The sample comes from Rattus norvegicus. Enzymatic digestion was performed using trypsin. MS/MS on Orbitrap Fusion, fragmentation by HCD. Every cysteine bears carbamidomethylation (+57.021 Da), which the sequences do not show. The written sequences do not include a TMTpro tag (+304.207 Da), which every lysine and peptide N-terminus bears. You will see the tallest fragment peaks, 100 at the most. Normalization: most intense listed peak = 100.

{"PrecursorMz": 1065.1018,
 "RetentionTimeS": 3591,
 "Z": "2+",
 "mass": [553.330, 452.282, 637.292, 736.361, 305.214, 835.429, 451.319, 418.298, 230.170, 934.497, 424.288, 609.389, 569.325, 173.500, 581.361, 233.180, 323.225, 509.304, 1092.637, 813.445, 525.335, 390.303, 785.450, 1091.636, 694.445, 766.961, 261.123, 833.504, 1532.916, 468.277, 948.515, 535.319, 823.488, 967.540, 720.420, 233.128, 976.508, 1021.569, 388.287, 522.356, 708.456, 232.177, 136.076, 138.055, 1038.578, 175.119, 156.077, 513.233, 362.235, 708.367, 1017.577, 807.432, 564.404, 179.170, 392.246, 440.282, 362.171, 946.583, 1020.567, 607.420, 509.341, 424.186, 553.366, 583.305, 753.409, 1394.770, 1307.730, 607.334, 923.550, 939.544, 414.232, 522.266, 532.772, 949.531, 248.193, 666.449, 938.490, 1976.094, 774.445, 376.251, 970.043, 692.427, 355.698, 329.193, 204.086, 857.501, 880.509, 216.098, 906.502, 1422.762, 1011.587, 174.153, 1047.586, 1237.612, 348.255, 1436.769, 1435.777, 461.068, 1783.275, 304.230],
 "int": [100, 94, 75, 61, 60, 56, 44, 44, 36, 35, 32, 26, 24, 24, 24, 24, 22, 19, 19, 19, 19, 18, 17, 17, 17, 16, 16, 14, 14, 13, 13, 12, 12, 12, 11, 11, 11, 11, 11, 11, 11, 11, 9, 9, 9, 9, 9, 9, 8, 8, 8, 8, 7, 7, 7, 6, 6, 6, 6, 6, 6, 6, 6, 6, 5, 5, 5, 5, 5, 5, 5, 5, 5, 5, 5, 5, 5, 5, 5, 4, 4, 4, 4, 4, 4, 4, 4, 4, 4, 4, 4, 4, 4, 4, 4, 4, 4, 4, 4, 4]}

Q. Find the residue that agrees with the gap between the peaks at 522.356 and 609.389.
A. Between the peaks lies a gap of 87.033, matching serine (S), for which the residue mass is 87.032.

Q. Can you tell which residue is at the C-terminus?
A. Lysine (K)

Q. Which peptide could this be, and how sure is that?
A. LYLEGSAPASQVSAK
ID confidence: 90%

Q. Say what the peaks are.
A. [(136.076, "imm. Y"), (305.214, "tag ion"), (390.303, "a_1"), (418.298, "b_1"), (451.319, "y_1"), (522.356, "y_2"), (553.366, "a_2"), (581.361, "b_2"), (609.389, "y_3"), (666.449, "a_3"), (694.445, "b_3"), (708.456, "y_4"), (823.488, "b_4"), (880.509, "b_5"), (923.550, "y_6"), (939.544, "a_6"), (949.531, "b_6-H2O"), (967.540, "b_6"), (1020.567, "b_7-H2O"), (1038.578, "b_7"), (1091.636, "y_8"), (1092.637, "y_8 13C"), (1435.777, "y_12"), (1436.769, "y_12 13C")]

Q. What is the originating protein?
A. Lysosomal-trafficking regulator (Lyst, A0A8I6B436), residues 122 to 136; it is shared, with other genes numbering 2.

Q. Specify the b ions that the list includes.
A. b1, b2, b3, b4, b5, b6 and b7.

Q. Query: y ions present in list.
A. y1, y2, y3, y4, y6, y8 and y12.

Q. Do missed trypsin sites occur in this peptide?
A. No missed cleavages.